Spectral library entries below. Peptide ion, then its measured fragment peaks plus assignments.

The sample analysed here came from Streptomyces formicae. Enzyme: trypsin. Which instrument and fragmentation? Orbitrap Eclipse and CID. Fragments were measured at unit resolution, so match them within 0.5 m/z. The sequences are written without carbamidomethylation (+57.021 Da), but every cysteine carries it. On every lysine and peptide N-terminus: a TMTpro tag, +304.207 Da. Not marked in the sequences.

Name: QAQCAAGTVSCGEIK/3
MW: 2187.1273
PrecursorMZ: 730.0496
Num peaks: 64
305.11 4
432.14 5
433.25 4
434.12 10
450.30 5
451.37 100 y1
452.38 8 y1 iso1
455.67 4
467.70 5
499.22 6
537.75 13 b8-H2O++
538.23 5
546.83 8 b8++
547.29 14
564.43 34 y2
565.40 7 y2 iso1
569.40 10
586.74 4
587.31 68 b9-H2O++
587.93 20
596.35 14 b9++
596.89 3
630.89 4 b10-H2O++
632.36 4 b3
639.80 12 b10++
640.30 6
659.93 6
687.52 5
691.32 6
693.52 9 y3
695.10 10
704.02 3
706.01 6
710.80 9 b11-H2O++
711.40 4
712.08 12
718.02 4
721.27 6
748.14 5
750.53 21 y4
803.89 6 b13-H2O++
804.38 11
812.92 32 b13++
813.54 15
855.55 4
860.39 5 b14-H2O++
860.83 5
863.44 5 b5
869.41 54 b14++
870.00 32
910.51 10 y5
911.51 4 y5 iso1
934.55 16 b6
935.42 5 b6 iso1
979.48 3 y6-H2O
991.68 3
997.56 32 y6
998.59 9 y6 iso1
1092.52 9 b8
1093.52 4 b8 iso1
1191.63 38 b9
1192.58 17 b9 iso1
1278.61 5 b10
1303.70 3
Probability correct: 99%

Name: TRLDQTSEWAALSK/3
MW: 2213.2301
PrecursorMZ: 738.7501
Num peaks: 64
395.69 20 b4++
396.18 10
451.30 30 y1
452.29 7 y1 iso1
538.35 91 y2
539.32 21 y2 iso1
618.26 25 b8++
618.72 20
619.38 5
651.47 41 y3
652.43 13 y3 iso1
678.34 6
686.00 5
686.34 8
686.74 6
688.98 5
690.15 4
697.26 4
697.97 5
704.12 4
711.35 22
711.84 32 b9++
712.46 25
712.98 8
721.48 4
722.49 35 y4
723.41 23
726.84 4
727.39 6
729.98 8
746.87 18 b10++
747.47 45
782.34 54
782.87 100 b11++
783.47 27
793.53 15 y5
794.51 7 y5 iso1
825.32 4
825.83 4
830.35 5
838.89 35
839.36 66 b12++
839.93 40
873.90 4
882.42 13
882.93 40 b13++
883.37 11
979.55 9 y6
980.49 5 y6 iso1
992.95 7
993.42 3
1021.02 4
1022.04 4
1027.44 12
1028.15 53
1029.05 18
1029.54 33
1030.07 27
1030.50 31
1031.12 36
1235.65 8 b8
1236.69 5 b8 iso1
1424.67 3 y10
1425.78 4
Probability correct: 99%

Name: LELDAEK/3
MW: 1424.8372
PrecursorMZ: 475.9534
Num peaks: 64
201.10 4
229.05 4
281.63 7
290.67 11 y2++
298.08 4
305.18 2
312.05 3
316.10 3
317.17 5
326.18 15 y3++
330.59 5
379.04 3
383.24 4
383.57 4
384.00 3
387.69 4
388.16 13 b4++
389.06 3
392.49 2
395.64 3
402.31 4
409.72 5
411.09 6
414.71 4
415.64 5
418.20 10 b1
419.05 5
423.21 5
423.70 49 b5++
424.19 18
440.25 4 y5++
445.91 5
451.29 100 y1
452.32 17 y1 iso1
457.92 5
458.27 8
465.26 4
466.75 15
467.22 7
488.27 19 b6++
540.20 2
547.31 21 b2
548.41 7 b2 iso1
552.28 2
553.35 4
562.19 2
580.36 28 y2
581.29 9 y2 iso1
622.17 2
647.37 4
651.37 4 y3
659.02 2
660.42 17 b3
661.43 4 b3 iso1
669.79 3
670.29 4
775.44 25 b4
776.12 5
776.56 5
818.39 10
818.84 3
819.36 5
846.43 10 b5
847.48 3 b5 iso1
Probability correct: 99%